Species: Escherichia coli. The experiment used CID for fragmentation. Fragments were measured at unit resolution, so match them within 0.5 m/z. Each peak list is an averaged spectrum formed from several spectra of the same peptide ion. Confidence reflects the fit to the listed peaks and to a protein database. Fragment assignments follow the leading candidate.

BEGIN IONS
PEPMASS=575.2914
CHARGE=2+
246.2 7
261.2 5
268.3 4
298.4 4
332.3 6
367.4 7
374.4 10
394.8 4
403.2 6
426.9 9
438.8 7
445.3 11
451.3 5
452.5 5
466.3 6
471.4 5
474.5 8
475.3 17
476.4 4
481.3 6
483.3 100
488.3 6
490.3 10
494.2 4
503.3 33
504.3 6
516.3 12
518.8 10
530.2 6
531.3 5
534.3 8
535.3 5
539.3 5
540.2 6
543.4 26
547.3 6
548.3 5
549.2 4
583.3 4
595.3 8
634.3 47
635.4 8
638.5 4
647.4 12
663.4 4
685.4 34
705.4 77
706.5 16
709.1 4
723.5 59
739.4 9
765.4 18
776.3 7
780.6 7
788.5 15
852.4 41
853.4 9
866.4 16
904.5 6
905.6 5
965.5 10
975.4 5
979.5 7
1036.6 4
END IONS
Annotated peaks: y2 +AR (246.2), y3 +Q (374.4), y4 +E (503.3), y5 +M (634.3), y6 +A (705.4), y7 +M[Oxidation] (852.4), y7²⁺ (426.9), y8 +L (965.5), y8²⁺ (483.3), y9 +A (1036.6), y9²⁺ (518.8), b3 +LAL (298.4), b4 +M[Oxidation] (445.3), b5 +A (516.3), b6 +M (647.4), b8 +EQ (904.5), a5 (488.3), y4 iso1 (504.3), y5 iso1 (635.4), y6 iso1 (706.5), y7 iso1 (853.4)
Proposed peptide: LALM[Oxidation]AMEQAR - 99%
Molecular formula: C47H84N14O15S2
Calculated monoisotopic mass: 1148.5682 Da
Species: Escherichia coli
Stretches of unproven order: A9-R10